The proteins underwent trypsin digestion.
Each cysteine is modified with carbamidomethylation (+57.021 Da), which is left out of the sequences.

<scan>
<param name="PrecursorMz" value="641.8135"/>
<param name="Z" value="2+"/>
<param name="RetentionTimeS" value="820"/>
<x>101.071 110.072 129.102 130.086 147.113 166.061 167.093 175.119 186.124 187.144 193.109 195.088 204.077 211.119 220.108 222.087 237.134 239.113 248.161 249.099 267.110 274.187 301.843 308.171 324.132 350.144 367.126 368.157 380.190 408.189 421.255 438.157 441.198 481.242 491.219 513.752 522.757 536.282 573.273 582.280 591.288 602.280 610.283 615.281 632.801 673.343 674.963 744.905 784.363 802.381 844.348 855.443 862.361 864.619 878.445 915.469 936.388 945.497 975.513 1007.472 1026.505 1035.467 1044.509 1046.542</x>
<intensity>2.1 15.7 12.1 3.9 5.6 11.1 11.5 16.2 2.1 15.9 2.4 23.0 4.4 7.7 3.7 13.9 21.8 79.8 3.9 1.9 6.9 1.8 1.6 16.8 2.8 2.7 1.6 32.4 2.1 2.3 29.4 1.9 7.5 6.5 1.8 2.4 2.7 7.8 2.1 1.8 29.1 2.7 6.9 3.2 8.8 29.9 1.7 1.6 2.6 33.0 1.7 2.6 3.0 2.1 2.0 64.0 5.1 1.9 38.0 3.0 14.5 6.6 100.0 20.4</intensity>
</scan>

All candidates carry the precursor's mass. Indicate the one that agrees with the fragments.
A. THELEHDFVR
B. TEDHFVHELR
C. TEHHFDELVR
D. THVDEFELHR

A. Tally of matched b and y ions: 15 for A, 2 for B, 5 for C and 5 for D.

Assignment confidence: near certain, 99%
Interpreted peaks:
  110.072 Imm-H
  175.119 y1
  211.119 a2
  239.113 b2
  249.099 internal HE-H2O
  267.110 internal HE
  274.187 y2
  350.144 b3-H2O
  368.157 b3
  380.190 internal HEL
  421.255 y3
  481.242 b4
  513.752 y8-H2O^2
  522.757 y8^2
  536.282 y4
  582.280 y9-H2O^2
  591.288 y9^2
  610.283 b5
  632.801 prec-H2O^2
  673.343 y5
  802.381 y6
  862.361 b7
  915.469 y7
  1026.505 y8-H2O
  1044.509 y8